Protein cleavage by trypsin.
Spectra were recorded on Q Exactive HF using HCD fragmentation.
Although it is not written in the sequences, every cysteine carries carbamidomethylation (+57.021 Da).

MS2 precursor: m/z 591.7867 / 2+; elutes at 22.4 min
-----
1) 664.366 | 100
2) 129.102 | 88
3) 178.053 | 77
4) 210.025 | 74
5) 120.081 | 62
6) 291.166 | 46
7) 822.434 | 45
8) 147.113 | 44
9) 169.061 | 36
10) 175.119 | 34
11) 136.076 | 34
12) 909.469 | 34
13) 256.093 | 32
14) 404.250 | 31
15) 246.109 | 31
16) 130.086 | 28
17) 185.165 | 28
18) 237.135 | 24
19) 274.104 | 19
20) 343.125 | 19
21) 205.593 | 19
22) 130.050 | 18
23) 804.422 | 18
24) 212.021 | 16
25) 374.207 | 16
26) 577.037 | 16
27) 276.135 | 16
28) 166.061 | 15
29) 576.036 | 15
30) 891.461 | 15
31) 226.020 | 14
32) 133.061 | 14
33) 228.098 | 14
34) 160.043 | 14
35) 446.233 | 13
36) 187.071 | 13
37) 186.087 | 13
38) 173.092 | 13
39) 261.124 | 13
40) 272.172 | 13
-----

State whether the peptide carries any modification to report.
Yes; acetylation on the N-terminus.

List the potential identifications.
[Acetyl]-SGSSGTPYLGSK [99%]

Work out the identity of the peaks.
[(129.102, "y1-H2O"), (130.050, "b1"), (130.086, "y1-NH3"), (136.076, "imm(Y)"), (147.113, "y1"), (169.061, "b2-H2O"), (187.071, "b2"), (246.109, "a3"), (256.093, "b3-H2O"), (261.124, "PY internal"), (274.104, "b3"), (291.166, "y3"), (343.125, "b4-H2O"), (374.207, "y7-H2O 2+"), (404.250, "y4"), (446.233, "y9-H2O 2+"), (664.366, "y6"), (804.422, "y8-H2O"), (822.434, "y8"), (891.461, "y9-H2O"), (909.469, "y9")]

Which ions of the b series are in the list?
b1, b2 and b3.

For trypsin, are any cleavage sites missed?
It has none.

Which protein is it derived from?
Protein LSM14 homolog B (LSM14B, Q9BX40), residues 2 to 13.